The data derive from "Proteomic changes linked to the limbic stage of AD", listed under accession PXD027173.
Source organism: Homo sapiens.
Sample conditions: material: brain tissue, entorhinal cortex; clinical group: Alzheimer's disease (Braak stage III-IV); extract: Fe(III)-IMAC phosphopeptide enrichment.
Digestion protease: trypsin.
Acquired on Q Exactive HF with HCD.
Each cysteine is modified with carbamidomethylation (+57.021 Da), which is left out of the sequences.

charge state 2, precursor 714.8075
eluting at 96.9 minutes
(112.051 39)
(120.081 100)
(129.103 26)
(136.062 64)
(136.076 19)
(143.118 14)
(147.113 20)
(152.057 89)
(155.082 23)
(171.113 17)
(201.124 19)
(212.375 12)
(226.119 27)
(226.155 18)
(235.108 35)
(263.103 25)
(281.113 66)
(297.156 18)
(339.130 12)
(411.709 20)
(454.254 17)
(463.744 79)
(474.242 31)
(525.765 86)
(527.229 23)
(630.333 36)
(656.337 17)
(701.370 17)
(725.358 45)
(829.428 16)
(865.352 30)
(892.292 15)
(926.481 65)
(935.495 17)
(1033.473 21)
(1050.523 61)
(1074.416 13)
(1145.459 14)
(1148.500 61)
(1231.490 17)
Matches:
1. LREEGAS[Phospho]PLDFD, highly likely, 90%
Modifications: phosphorylation on S7
Molecular formula: C58H90N15O25P
Calculated monoisotopic mass: 1427.5970 Da
Mass error: +2.4 ppm
Bonds covered: 3 of 11
From protein: Vesicle-fusing ATPase (NSF, P46459)
Measured neutral mass: 1427.600 Da
Order not fixed by the main ion series: L1-A6, S7-L9, F11-D12
Ion assignments:
ion	m/z
imm. F	120.081
y2-18	263.103
y2	281.113
b8-98^2+	411.709
b10-98^2+	525.765
b6	656.337
b7-98	725.358
b9-98	935.495
b9	1033.473
b10-98	1050.523
b10	1148.500